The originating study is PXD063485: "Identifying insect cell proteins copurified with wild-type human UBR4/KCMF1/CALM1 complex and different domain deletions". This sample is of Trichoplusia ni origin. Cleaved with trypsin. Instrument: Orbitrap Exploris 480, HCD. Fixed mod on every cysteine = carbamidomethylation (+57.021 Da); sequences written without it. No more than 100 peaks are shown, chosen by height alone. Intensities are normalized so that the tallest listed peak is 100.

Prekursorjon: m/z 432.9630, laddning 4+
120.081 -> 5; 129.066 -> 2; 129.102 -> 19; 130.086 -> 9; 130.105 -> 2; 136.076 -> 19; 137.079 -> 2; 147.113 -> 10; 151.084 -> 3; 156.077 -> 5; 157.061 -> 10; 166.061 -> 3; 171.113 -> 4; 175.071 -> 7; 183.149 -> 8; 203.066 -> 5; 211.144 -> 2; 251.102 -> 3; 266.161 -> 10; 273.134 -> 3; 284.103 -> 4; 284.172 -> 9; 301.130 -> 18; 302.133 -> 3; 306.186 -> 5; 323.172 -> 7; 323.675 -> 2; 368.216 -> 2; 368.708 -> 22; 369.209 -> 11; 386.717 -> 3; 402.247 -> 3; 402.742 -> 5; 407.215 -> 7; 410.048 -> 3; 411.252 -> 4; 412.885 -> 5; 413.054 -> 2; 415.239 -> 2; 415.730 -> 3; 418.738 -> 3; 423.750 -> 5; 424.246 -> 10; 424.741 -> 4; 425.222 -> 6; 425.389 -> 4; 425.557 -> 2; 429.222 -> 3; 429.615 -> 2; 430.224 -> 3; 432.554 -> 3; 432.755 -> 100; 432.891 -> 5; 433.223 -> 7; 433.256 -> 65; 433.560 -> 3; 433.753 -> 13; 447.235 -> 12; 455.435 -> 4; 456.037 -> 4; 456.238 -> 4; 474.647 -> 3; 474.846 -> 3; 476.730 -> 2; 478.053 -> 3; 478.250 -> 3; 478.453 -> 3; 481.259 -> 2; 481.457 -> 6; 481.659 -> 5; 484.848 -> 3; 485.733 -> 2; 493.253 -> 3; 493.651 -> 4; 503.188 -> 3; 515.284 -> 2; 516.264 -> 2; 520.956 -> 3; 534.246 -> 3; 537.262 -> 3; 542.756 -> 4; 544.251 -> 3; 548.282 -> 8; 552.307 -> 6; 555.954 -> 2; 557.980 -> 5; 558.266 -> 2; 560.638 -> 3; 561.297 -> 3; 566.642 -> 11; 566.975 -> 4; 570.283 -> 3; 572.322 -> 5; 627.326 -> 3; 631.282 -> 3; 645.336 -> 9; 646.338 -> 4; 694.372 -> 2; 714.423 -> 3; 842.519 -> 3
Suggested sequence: SDYHKPIENPTYHK (high, 99%)
Mods: none
Formula: C78H113N21O24
Error: -2.2 ppm
Explained intensity: 24%
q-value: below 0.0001
Protein: Uncharacterized protein LOC113495061 isoform X1 (LOC113495061, A0A7E5VME9)
Location: 162-175
Precursor neutral mass: 1727.823 Da
Stretches of unproven order: S1-D2, Y3-H4, P6-E8
Fragment matches:
y1-18	129.102
y1-17	130.086
y1-18 13C	130.105
imm(Y)	136.076
imm(Y) 13C	137.079
y1	147.113
a2	175.071
b2	203.066
y2-18	266.161
y2	284.172
y5^2	323.172
y5^2 13C	323.675
y3-18	429.222
y3	447.235
b8-18^2	476.730
b8^2	485.733
b4	503.188
b9-17^2	534.246
b9^2	542.756
internal DYHK	544.251
y4	548.282
y5-18	627.326
b5	631.282
y5	645.336
y5 13C	646.338